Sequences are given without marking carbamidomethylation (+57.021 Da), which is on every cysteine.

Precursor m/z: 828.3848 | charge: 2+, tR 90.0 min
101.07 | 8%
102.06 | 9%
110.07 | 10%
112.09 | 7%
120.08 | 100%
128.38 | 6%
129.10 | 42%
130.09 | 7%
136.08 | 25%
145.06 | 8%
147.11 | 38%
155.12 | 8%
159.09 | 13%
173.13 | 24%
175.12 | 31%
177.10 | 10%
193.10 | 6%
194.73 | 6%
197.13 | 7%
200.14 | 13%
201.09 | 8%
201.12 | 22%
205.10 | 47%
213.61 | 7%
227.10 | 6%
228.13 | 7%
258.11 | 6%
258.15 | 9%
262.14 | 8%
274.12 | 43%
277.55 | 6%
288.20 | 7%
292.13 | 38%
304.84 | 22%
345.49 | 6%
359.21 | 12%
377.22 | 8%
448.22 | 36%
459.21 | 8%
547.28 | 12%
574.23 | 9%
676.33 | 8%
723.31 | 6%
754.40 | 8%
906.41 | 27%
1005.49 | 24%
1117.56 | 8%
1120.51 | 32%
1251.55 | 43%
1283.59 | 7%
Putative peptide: FGSIMDVTEEVWDK
Confidence in the match: uncertain, 50%
Other contenders: FGSLMDVTEEVWDK (uncertain, 50%)
Leucine and isoleucine cannot be told apart here.
Marked peaks under the best match: 120.08 immonium F | 205.10 b2 | 1251.55 y10 | 274.12 b3-H2O | 129.10 y1-H2O | 147.11 y1 | 292.13 b3 | 448.22 y3 | 1120.51 y9 | 906.41 y7 | 173.13 internal-SI-CO | 1005.49 y8 | 201.12 internal-SI | 159.09 immonium W | 547.28 y4 | 177.10 a2 | 258.15 internal-GSI | 102.06 immonium E | 676.33 y5 | 459.21 internal-VTEE | 145.06 internal-GS | 262.14 y2 | 130.09 y1-NH3

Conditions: The sample analysed here came from Homo sapiens. The sample: material: liver tissue; method: LC-MS/MS, Q Exactive HF. The peptide ions were fragmented by HCD.